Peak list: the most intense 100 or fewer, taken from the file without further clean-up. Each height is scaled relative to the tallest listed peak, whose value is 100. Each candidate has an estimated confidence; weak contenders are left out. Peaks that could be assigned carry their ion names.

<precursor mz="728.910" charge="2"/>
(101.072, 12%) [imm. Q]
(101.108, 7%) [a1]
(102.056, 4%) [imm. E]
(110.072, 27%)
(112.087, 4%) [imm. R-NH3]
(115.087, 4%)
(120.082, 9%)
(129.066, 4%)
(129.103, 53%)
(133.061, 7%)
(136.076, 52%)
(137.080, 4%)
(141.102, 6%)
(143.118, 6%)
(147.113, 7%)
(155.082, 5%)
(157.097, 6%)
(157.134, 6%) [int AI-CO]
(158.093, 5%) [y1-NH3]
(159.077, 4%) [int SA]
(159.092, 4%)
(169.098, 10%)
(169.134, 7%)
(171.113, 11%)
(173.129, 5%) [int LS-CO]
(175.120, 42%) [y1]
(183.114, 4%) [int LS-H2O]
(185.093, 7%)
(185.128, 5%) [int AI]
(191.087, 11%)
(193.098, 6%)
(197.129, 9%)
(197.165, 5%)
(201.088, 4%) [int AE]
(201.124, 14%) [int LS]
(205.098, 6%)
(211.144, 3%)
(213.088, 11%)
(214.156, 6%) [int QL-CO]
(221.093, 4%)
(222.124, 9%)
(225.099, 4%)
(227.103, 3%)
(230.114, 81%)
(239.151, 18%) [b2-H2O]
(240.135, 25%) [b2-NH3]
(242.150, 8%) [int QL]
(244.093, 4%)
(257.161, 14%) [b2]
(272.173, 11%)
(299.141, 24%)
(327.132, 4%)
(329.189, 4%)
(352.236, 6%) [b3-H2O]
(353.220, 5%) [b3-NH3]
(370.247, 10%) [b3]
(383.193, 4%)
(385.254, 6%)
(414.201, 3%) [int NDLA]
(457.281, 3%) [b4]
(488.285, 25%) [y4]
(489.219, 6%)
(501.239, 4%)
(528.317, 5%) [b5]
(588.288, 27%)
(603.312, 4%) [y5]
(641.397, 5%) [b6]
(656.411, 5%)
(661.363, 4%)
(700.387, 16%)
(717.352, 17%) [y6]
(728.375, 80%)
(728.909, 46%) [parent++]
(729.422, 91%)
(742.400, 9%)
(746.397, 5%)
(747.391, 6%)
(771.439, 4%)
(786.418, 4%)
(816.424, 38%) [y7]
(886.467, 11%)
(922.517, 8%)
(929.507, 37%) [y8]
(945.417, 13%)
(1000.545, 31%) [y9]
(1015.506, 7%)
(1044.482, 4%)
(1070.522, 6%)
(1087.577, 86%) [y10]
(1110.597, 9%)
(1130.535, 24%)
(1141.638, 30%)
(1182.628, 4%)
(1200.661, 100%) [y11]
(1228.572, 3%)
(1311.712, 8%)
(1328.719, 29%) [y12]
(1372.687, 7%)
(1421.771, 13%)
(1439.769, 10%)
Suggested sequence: KQLSAIVNDLAER, 99%
Modified residues: none; Formula: C62H109N19O21; Share of listed intensity explained: 43%; Bonds covered: 10 of 12; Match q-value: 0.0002; Species: Streptomyces rimosus; Measured neutral mass: 1455.805 Da; Order not fixed by the main ion series: L10-E12

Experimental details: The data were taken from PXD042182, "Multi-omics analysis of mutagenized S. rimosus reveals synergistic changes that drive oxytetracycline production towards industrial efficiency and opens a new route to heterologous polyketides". The analysed material came from Streptomyces rimosus subsp. rimosus. Experimental condition: material: cells. Digest: trypsin. Spectra from Q Exactive HF. Peaks come from MaxQuant's processed lists, in which most multiply charged fragments are given as 1+.